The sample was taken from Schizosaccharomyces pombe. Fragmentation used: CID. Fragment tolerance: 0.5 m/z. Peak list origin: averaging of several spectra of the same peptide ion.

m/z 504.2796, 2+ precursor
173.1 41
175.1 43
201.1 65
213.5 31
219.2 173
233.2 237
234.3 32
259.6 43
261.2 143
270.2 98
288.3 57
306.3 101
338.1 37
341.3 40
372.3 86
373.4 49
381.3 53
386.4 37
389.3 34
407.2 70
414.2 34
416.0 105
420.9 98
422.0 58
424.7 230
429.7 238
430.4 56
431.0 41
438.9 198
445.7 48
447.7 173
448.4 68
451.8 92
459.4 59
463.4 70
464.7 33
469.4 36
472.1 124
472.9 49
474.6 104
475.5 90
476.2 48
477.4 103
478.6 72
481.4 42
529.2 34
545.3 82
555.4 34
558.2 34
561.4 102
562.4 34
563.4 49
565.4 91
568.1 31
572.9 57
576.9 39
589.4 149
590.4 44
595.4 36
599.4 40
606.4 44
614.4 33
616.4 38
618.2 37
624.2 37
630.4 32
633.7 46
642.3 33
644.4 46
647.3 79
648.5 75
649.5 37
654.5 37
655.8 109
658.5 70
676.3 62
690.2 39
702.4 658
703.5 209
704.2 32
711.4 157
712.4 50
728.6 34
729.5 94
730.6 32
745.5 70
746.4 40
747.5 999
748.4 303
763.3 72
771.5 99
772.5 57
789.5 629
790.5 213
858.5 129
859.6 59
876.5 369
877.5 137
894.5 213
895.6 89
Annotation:
y2 +SL: 219.2
y3 +S: 306.3
y7: 747.5
y8 +F: 894.5
y8^2: 447.7
b2 +LF: 261.2
b5 +GRD: 589.4
b6 +I: 702.4
b7 +S: 789.5
b8 +S: 876.5
b7-H2O: 771.5
b8-H2O: 858.5
a2: 233.2
a5: 561.4
b8^2 or y8-H2O^2: 438.9
b5 iso1: 590.4
b6 iso1: 703.5
y7 iso1: 748.4
b7 iso1: 790.5
b8-H2O iso1: 859.6
y8 iso1: 895.6
Sequence: LFGRDISSL
Posterior probability: 0.99
Other contenders: none
PTMs: none; Elemental formula: C45H74N12O14; Calculated monoisotopic mass: 1006.5447 Da; Bond coverage: 6 of 8